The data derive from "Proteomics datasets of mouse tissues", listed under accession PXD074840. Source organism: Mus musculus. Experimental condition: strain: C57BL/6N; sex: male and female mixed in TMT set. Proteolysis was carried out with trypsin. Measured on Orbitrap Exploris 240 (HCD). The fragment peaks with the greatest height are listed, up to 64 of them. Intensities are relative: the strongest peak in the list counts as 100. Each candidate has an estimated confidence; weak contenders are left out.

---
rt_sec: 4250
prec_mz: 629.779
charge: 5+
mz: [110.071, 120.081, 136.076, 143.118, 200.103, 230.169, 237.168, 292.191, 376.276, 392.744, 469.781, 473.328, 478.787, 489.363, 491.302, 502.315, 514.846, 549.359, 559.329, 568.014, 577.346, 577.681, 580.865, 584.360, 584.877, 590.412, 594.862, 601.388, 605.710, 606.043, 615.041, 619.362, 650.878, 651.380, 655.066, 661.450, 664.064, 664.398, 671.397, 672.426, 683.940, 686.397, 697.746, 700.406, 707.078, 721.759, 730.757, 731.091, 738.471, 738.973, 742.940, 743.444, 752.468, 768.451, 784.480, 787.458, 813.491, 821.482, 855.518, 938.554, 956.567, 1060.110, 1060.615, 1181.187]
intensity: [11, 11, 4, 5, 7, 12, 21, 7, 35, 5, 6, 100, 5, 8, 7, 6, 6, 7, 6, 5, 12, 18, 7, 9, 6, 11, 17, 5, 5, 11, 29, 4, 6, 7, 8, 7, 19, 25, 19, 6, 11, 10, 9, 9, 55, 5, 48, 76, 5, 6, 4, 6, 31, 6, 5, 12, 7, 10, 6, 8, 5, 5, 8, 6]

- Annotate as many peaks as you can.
  - 473.328: y_2
- 731.091: b_15+++ isotope
- 707.078: b_14+++
- 730.757: b_15+++
- 376.276: y_1
- 752.468: b_9++
- 615.041: b_12+++
- 664.398: b_13+++ isotope
- 237.168: y_2++
- 664.064: b_13+++
- 577.681: b_11+++ isotope
- 230.169: cleaved tag
- 577.346: b_11+++
- 787.458: b_17+++
- 683.940: b_8++
- 120.081: Imm-F
- 110.071: Imm-H
- 700.406: b_4
- 584.360: y_3-NH3
- 1060.615: b_14++ isotope
- 813.491: b_5
- 200.103: AQ internal
- 768.451: b_16+++
- 672.426: y_4
- 1060.110: b_14++
- 601.388: y_3

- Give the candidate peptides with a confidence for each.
  #1 (+229.16)-EVIELPVK(+229.16)HPELFEALGIAQPK(+229.16) (very strong, 99%)

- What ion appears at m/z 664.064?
  m/z 664.064 = b_13+++; the first 13 residues (EVIELPVKHPELF), charge 3+.